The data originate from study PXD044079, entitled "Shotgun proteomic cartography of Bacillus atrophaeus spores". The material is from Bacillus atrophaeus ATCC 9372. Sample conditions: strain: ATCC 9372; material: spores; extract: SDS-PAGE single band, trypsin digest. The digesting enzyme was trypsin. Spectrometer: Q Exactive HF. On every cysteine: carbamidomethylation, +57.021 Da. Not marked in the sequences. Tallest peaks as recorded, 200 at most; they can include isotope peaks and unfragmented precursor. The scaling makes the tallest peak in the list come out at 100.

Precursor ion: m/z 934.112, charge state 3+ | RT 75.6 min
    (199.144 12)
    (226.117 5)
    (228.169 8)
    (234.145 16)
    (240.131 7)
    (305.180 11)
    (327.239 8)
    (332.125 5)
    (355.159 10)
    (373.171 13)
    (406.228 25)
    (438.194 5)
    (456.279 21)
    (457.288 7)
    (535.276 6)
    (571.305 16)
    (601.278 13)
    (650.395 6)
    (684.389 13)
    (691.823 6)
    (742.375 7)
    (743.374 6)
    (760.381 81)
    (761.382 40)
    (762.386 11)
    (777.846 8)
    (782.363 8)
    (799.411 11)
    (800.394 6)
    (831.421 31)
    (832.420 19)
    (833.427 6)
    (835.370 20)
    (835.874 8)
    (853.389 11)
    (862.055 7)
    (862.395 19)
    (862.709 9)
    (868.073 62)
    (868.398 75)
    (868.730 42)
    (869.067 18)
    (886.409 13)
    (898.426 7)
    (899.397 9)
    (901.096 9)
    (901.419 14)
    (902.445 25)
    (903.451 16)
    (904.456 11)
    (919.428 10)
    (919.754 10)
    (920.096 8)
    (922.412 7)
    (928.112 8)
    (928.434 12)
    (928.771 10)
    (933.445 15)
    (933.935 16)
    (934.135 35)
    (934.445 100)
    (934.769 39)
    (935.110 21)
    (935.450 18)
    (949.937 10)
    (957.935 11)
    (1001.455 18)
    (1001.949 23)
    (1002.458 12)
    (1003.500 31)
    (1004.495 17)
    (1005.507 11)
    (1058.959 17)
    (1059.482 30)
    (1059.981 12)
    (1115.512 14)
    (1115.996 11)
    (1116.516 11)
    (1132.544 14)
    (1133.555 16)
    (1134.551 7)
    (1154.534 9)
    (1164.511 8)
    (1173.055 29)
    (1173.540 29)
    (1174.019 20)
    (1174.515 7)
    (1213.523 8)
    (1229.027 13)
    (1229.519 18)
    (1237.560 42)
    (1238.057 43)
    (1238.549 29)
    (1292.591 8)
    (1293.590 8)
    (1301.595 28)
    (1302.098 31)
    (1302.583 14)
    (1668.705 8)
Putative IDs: {"VVKEDIDSFVNGGASQETAAPQETASK + a sodium ion in place of a proton (+21.982 Da) (site open)": "highly likely"}
Source protein: Dihydrolipoamide acetyltransferase component of pyruvate dehydrogenase complex (BATR1942_05070, A0ABM5LW19); Taxon: Bacillus atrophaeus
Peak labels:
m/z 760.38: y7
m/z 1238.06: y24(2+) M+1
m/z 1237.56: y24(2+)
m/z 761.38: y7 M+1
m/z 1302.10: y25(2+) M+1
m/z 831.42: y8
m/z 1003.50: y10
m/z 1238.55: y24(2+) M+2
m/z 1301.60: y25(2+)
m/z 406.23: y4
m/z 902.45: y9
m/z 1001.95: y20(2+) M+1
m/z 456.28: b4
m/z 832.42: y8 M+1
m/z 1001.46: y20(2+)
m/z 1229.52: y24-17(2+) M+1
m/z 1004.50: y10 M+1
m/z 1058.96: y21(2+)
m/z 1133.56: b22(2+)
m/z 234.15: y2
m/z 571.31: b5
m/z 903.45: y9 M+1
m/z 1115.51: y22(2+)
m/z 1229.03: y24-17(2+)
m/z 373.17: int(KED)
m/z 684.39: b6
m/z 928.43: p-17(3+)
m/z 1002.46: y20(2+) M+2
m/z 199.14: b2
m/z 762.39: y7 M+2
m/z 904.46: y9 M+2
m/z 799.41: b7
m/z 1005.51: y10 M+2
m/z 305.18: y3
m/z 957.94: y19(2+)
m/z 949.94: b18(2+)
m/z 355.16: int(PQE)
m/z 928.77: p-17(3+) M+1
m/z 1154.53: y11
m/z 899.40: b17(2+)
m/z 928.11: p-18(3+)
m/z 1668.71: y17
m/z 1164.51: y23-17(2+)
m/z 327.24: b3
m/z 228.17: int(VK)
m/z 1292.59: y25-18(2+)
m/z 777.85: y16(2+)
m/z 240.13: int(AAP)
m/z 742.38: y7-18
m/z 535.28: y5
m/z 833.43: y8 M+2
m/z 743.37: y7-18 M+1
m/z 226.12: int(PQ)